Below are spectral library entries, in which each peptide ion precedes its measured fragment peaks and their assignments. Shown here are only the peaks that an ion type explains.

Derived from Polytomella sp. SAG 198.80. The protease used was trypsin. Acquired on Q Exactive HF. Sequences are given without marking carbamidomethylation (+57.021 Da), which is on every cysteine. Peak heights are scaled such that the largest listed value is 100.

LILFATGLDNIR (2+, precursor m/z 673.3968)
120.0810 / 3 "immonium F"
175.1190 / 2 "y1"
199.1805 / 12 "a2"
227.1752 / 13 "b2"
233.1647 / 5 "int(LF-CO)"
261.1594 / 4 "int(LF)"
332.1973 / 3 "int(LFA)"
340.2585 / 3 "b3"
385.2202 / 1 "y3-NH3"
402.2459 / 12 "y3"
421.2297 / 2 "y8-H2O²⁺"
445.2784 / 1 "int(ILFA)"
500.2424 / 3 "y4-NH3"
517.2725 / 6 "y4"
630.3569 / 3 "y5"
687.3776 / 27 "y6"
770.4178 / 4 "y7-H2O"
788.4252 / 52 "y7"
859.4628 / 85 "y8"
988.5173 / 8 "y9-H2O"
1006.5307 / 100 "y9"
1101.6006 / 8 "y10-H2O"
1119.6134 / 90 "y10"
Estimated confidence: 99%